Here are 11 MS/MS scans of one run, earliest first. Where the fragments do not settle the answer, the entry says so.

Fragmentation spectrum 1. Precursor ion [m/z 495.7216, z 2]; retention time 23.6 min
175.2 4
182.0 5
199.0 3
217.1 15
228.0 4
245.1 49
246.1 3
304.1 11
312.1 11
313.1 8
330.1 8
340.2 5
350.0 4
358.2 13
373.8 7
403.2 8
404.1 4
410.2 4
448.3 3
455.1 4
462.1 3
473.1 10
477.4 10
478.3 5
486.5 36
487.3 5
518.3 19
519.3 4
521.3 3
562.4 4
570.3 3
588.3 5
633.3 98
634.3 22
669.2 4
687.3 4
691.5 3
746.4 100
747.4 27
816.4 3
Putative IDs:
#1 N[Deamidated]EIDDVER, probability 0.98
Modified residues: deamidation on N1 | Formula: C39H63N11O19 | Calculated mass: 989.4302 Da | Intensity explained: 85% | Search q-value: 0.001 | Protein match: Type 1 encapsulin shell protein (enc, I6WZG6) | Species: Mycobacterium tuberculosis
Annotated peaks: 175.2 is y1, 217.1 is a2, 228.0 is b2-NH3, 245.1 is b2, 304.1 is y2, 330.1 is a3, 340.2 is b3-H2O, 358.2 is b3, 373.8 is y6++, 403.2 is y3, 473.1 is b4, 486.5 is precursor-H2O++, 518.3 is y4, 519.3 is y4 M+1, 570.3 is b5-H2O, 588.3 is b5, 633.3 is y5, 634.3 is y5 M+1, 669.2 is b6-H2O, 687.3 is b6, 746.4 is y6, 747.4 is y6 M+1, 816.4 is b7

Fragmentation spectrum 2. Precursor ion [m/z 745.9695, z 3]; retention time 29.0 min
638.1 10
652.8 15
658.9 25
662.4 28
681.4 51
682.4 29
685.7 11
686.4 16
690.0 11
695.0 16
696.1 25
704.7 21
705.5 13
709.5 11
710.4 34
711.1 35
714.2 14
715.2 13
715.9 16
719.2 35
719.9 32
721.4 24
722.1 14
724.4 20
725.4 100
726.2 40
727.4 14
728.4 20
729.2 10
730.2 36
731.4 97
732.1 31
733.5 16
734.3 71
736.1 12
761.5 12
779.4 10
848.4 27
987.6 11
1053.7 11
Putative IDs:
#1 YVHDM[Oxidation]ASWESLSVTEQER with an iron(III) ion in place of three protons (+52.911 Da) (unlocalised), probability 0.40
#2 something unlisted, probability 0.60
Annotated peaks: 662.4 is y5, 695.0 is b11++, 761.5 is y6 or y13++, 848.4 is y7, 987.6 is y16++

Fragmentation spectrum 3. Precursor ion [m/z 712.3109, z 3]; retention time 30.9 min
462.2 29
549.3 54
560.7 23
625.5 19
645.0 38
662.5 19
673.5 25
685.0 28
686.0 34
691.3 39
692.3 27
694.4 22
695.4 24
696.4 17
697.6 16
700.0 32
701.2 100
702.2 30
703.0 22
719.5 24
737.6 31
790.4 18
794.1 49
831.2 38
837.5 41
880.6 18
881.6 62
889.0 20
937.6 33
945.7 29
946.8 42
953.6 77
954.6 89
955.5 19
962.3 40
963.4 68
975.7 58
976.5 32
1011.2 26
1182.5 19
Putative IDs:
#1 DGAPLM[Dioxidation]YDETGYAGLSDTAR, probability 0.35
#2 something unlisted, probability 0.65
Annotated peaks: 462.2 is y4, 549.3 is y5, 662.5 is y6, 673.5 is b12++, 700.0 is b13-H2O++, 719.5 is y7, 737.6 is b14++, 790.4 is y8, 794.1 is b15++, 837.5 is b16++, 889.0 is y16-H2O++, 945.7 is b18++, 946.8 is y17++, 953.6 is y9, 1182.5 is b11

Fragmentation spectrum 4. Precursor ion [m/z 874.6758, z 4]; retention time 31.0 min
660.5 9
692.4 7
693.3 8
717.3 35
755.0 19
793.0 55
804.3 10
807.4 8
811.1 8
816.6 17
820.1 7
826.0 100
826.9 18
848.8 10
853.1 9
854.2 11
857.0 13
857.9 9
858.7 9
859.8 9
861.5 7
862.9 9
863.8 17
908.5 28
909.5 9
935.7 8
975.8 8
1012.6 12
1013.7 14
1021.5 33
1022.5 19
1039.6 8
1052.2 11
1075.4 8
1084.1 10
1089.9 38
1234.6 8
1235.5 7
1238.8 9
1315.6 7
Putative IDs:
#1 TKLDDIELDDN[Deamidated]AKPANSHVALNVITDDDGTER, probability 0.25
#2 TKLDDIELDDNAKPAN[Deamidated]SHVALNVITDDDGTER, probability 0.20
#3 TKLDDIELDDNAKPANSHVALNVITDDDGTER at M+1, probability 0.15
#4 TKLDDIELDDNAKPANSHVALN[Deamidated]VITDDDGTER, probability 0.10
#5 something unlisted, probability 0.30
Annotated peaks for the first candidate: 660.5 is b18+++, 692.4 is y6, 717.3 is b20+++, 755.0 is b21+++, 793.0 is b22+++, 807.4 is y7, 826.0 is b23+++, 857.0 is y24+++, 863.8 is b24+++, 908.5 is y8, 909.5 is y8 M+1, 935.7 is b26+++, 1012.6 is y19++, 1013.7 is y28+++, 1021.5 is y9, 1022.5 is y9 M+1, 1039.6 is b19++, 1075.4 is b20++, 1089.9 is y30+++, 1234.6 is y11, 1235.5 is y11 M+1

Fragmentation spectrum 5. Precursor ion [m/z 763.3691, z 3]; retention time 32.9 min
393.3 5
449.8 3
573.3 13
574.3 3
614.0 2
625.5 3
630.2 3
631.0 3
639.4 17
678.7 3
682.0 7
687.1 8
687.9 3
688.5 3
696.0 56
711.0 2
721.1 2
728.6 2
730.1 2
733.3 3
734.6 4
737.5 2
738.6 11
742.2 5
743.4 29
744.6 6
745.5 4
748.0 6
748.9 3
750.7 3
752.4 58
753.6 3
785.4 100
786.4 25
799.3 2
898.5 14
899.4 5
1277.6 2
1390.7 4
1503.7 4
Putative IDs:
#1 GFQSIHESDM[Dioxidation]LLLPDPETAR, probability 0.35
#2 something unlisted, probability 0.65
Annotated peaks: 393.3 is y7++, 449.8 is y8++, 573.3 is y5, 574.3 is y5 M+1, 639.4 is b11++, 687.1 is b12-H2O++, 696.0 is b12++, 738.6 is y19-H2O+++, 743.4 is b13-H2O++, 752.4 is b13++, 785.4 is y7, 786.4 is y7 M+1, 799.3 is b7, 898.5 is y8, 899.4 is y8 M+1, 1277.6 is b11, 1390.7 is b12, 1503.7 is b13

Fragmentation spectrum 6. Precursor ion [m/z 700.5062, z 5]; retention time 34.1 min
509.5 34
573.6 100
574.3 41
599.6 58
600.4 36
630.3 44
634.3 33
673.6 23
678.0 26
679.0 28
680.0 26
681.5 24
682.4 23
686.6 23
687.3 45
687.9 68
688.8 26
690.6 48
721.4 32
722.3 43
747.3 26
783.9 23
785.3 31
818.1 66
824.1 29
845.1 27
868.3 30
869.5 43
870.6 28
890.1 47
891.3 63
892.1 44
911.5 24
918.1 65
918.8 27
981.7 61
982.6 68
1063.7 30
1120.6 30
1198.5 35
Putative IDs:
#1 GHHEVGSGGQAEINYQFNSLLHAADDM[Oxidation]QLYK with an iron(III) ion in place of three protons (+52.911 Da) (unlocalised), probability 0.40
#2 something unlisted, probability 0.60
Annotated peaks: 509.5 is b11++, 630.3 is b13++, 687.3 is b14++ or y11++, 747.3 is b21+++ or y18+++, 785.3 is y19+++, 824.1 is b16-H2O++, 918.1 is y15++, 1063.7 is b20++ or y17++, 1120.6 is y18++

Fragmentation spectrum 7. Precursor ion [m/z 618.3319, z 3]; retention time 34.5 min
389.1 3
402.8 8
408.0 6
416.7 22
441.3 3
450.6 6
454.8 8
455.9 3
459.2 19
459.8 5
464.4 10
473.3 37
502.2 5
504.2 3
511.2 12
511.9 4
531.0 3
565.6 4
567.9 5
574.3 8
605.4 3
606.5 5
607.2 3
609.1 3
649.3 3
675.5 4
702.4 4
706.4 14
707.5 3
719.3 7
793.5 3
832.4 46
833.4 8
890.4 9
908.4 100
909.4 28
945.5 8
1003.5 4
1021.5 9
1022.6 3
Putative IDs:
#1 DKM[Oxidation]LTNLIN[Deamidated]SGFILEK, probability 0.99
Modified residues: oxidation on M3 and deamidation on N9 | Formula: C82H137N19O27S | Calculated mass: 1851.9652 Da | Intensity explained: 79% | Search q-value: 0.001 | Protein match: Glutamine synthetase (glnA1, P9WN39) | Species: Mycobacterium tuberculosis
Annotated peaks: 389.1 is y3, 416.7 is b7++, 454.8 is y8++, 464.4 is b8-H2O++, 473.3 is b8++, 504.2 is b4, 511.2 is y9++, 567.9 is y10++, 574.3 is b10++, 649.3 is y5, 675.5 is y12++, 706.4 is y6, 707.5 is y6 M+1, 719.3 is b6, 793.5 is y7, 832.4 is b7, 833.4 is b7 M+1, 908.4 is y8, 909.4 is y8 M+1, 945.5 is b8, 1003.5 is y9-H2O, 1021.5 is y9, 1022.6 is y9 M+1

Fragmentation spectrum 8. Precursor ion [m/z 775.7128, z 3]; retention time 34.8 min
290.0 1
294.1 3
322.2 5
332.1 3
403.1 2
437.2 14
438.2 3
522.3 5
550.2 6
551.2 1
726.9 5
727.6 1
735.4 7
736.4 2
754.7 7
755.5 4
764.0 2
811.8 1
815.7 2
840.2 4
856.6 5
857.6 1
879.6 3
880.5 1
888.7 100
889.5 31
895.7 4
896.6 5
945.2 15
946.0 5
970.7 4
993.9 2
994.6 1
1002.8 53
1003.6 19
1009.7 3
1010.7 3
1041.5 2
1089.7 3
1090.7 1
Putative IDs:
#1 FC[Propionamide]DLPGIM[Oxidation]QHFTIPASAFDK, probability 0.40
#2 something unlisted, probability 0.60
Annotated peaks: 294.1 is a2, 322.2 is b2, 437.2 is b3, 438.2 is b3 M+1, 522.3 is a4, 726.9 is y19+++, 735.4 is y7, 736.4 is y7 M+1, 754.7 is y13++, 840.2 is y15++, 888.7 is y16++, 945.2 is y17++, 1002.8 is y18++, 1089.7 is y19++

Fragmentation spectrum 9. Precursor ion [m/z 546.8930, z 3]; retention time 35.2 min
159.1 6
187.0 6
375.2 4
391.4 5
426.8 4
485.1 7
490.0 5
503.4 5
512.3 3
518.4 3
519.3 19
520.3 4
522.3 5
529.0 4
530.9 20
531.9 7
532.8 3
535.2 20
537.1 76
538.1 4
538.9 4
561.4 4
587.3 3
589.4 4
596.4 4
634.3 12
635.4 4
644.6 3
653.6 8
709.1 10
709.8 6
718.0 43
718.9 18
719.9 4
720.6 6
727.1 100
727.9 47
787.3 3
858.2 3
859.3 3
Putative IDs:
#1 SVFDDGLAFDGSSIR + an iron(III) ion in place of three protons (+52.911 Da) (site open), probability 0.90
Protein match: Glutamine synthetase (glnA1, P9WN39) | Species: Mycobacterium tuberculosis
Annotated peaks: 159.1 is a2, 187.0 is b2, 375.2 is y3, 391.4 is y7++, 426.8 is y8++, 519.3 is y5, 520.3 is y5 M+1, 589.4 is b11++, 634.3 is y6, 635.4 is y6 M+1, 653.6 is y12++, 718.0 is y13-H2O++, 727.1 is y13++, 787.3 is b7, 858.2 is b8

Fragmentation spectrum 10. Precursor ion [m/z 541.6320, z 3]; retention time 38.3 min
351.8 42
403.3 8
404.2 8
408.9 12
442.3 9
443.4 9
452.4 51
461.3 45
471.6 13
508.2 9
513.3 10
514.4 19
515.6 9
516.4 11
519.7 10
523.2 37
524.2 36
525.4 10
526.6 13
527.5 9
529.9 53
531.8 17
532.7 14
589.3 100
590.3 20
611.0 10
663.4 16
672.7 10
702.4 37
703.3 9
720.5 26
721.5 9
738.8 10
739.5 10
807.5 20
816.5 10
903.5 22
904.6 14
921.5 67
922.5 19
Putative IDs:
#1 M[Oxidation]LTNLINSGFILE[Methyl]K, probability 0.85
#2 something unlisted, probability 0.15
Modified residues: oxidation on M1 and methylation on E13 | Formula: C73H123N17O22S | Calculated mass: 1621.8749 Da | Intensity explained: 65% | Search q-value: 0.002 | Protein match: Glutamine synthetase (glnA1, P9WN39) | Species: Mycobacterium tuberculosis
Annotated peaks: 351.8 is b6++, 403.3 is y3, 408.9 is b7++, 452.4 is b8++, 461.3 is y8++, 516.4 is y4, 589.3 is b5, 590.3 is b5 M+1, 611.0 is b11++, 663.4 is y5, 702.4 is b6, 703.3 is b6 M+1, 720.5 is y6, 721.5 is y6 M+1, 738.8 is b13++ or y13++, 807.5 is y7, 816.5 is b7, 903.5 is b8, 904.6 is b8 M+1, 921.5 is y8, 922.5 is y8 M+1

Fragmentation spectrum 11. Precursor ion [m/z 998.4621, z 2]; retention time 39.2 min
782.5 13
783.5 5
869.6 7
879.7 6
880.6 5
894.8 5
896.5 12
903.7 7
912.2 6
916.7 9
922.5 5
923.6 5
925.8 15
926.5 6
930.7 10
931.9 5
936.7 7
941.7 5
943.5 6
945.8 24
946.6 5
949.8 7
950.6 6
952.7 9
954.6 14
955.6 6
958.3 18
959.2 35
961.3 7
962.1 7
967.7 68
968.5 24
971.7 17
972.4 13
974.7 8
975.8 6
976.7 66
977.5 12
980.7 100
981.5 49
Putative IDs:
#1 DLLGFVDGTENPSGPIAIK and an iron(III) ion in place of three protons (+52.911 Da), position not fixed by the fragments, probability 0.40
#2 something unlisted, probability 0.60
Annotated peaks: 782.5 is y8, 783.5 is y8 M+1, 896.5 is y9

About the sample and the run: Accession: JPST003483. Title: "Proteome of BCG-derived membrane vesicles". The sample material stems from Mycobacterium tuberculosis variant bovis BCG. Vesicle proteins (10 µg) separated by 12% SDS-PAGE, Coomassie stained, 4 gel pieces per lane excised, reduced, alkylated, trypsin in-gel digested; nanoLC-MS/MS on Orbitrap Velos Pro with Advance UHPLC. Recorded for this sample: strain: BCG; material: membrane vesicles; extract: SDS-PAGE in-gel tryptic digest. The proteins had been digested by trypsin. MS/MS acquired on LTQ Orbitrap Velos Pro. The fragment scans are low resolution (about ±0.5 m/z).